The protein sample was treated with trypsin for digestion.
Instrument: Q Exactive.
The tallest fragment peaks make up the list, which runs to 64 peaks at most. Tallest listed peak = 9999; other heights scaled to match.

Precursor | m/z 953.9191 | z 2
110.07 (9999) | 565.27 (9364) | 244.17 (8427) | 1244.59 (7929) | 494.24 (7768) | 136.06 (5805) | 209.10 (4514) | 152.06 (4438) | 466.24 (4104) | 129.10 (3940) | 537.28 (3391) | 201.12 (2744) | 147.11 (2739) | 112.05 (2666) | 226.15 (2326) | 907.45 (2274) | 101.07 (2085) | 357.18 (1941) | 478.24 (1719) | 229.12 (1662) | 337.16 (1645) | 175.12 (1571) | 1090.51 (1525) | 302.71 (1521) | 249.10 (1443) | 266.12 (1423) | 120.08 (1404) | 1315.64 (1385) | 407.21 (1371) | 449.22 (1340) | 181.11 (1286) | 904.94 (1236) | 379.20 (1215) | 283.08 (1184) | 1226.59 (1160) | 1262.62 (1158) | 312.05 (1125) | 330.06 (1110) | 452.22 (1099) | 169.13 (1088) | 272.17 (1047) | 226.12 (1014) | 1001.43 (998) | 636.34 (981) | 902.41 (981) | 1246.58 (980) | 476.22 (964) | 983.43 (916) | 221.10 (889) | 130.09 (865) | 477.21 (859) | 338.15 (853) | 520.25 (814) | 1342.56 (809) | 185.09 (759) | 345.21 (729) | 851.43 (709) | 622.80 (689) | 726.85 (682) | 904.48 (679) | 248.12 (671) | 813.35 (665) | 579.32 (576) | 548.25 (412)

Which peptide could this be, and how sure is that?
DIQHAPGS[Phospho]NPSSGFSTPK
Match confidence: confident, 98%

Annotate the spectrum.
y1+ at 147.11, y2+ at 244.17, y3+ at 345.21, y5+ at 579.32, y6+ at 636.34, y9+ at 907.45, y13+ at 1342.56, b2+ at 229.12, b3+ at 357.18, b4+ at 494.24, b5+ at 565.27, y1-H2O+ at 129.10, y1-NH3+ at 130.09, y2-H2O+ at 226.15, y11-H3PO4+ at 1090.51, y13-H3PO4+ at 1244.59, y13-H3PO4++ at 622.80, y14-H3PO4+ at 1315.64, y15-H3PO4++ at 726.85, b4-NH3+ at 477.21, b5-NH3+ at 548.25, b9-H3PO4+ at 902.41, a2+ at 201.12, a4+ at 466.24, a5+ at 537.28, parent-H3PO4++ at 904.94, HA-CO internal at 181.11, PS internal at 185.09, HA internal at 209.10, APG internal at 226.12, QH internal at 266.12, QHA internal at 337.16, PSSGF internal at 476.22, immonium Q at 101.07, immonium H at 110.07, immonium F at 120.08

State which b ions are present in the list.
b2, b3, b4 and b5.